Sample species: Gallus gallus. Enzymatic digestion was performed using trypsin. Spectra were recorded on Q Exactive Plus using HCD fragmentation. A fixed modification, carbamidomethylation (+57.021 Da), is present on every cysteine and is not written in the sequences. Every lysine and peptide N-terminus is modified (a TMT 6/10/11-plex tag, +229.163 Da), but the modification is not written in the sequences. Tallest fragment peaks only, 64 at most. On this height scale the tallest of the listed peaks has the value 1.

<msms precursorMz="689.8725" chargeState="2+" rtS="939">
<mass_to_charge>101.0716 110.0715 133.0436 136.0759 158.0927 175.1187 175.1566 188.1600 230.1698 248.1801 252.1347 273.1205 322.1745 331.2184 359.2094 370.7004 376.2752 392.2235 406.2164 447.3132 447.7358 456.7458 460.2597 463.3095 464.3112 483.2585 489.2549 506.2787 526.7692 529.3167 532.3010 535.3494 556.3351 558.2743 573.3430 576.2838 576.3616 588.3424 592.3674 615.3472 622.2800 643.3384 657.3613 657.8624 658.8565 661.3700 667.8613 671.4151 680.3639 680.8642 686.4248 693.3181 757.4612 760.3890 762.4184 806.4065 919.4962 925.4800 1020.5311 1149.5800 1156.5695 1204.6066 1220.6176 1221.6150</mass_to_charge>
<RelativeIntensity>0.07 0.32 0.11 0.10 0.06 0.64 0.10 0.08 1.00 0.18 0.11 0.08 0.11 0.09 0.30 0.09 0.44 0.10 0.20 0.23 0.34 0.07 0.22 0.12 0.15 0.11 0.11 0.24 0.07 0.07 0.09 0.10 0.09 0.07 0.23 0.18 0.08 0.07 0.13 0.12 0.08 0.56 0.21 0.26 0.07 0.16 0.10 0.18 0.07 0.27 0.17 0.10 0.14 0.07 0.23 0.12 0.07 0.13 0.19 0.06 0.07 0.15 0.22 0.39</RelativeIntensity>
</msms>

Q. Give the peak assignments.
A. intact tag at 230.17, y_1 at 175.12, b_1 at 359.21, precursor-H2O^2 at 680.86, b_3 at 573.34, b_2 at 460.26, y_10 at 1020.53, b_4 at 686.42, b_10 at 1204.61, b_5 at 757.46, y_8 at 806.41, y_7 at 693.32, a_1 at 331.22, y_6 at 622.28, y_2-NH3 at 273.12, y_9 at 919.50, y_1-NH3 at 158.09

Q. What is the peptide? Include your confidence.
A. ETILASSGTDR
Certainty: 0.99

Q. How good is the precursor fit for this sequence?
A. m/z calculated: 689.8724. Resulting error: +0.1 ppm.

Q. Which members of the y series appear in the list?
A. y1, y6, y7, y8, y9 and y10.

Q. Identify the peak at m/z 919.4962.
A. Identity of m/z 919.4962: y_9 - the last 9 residues (ILASSGTDR), charge 1+.

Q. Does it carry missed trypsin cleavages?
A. No.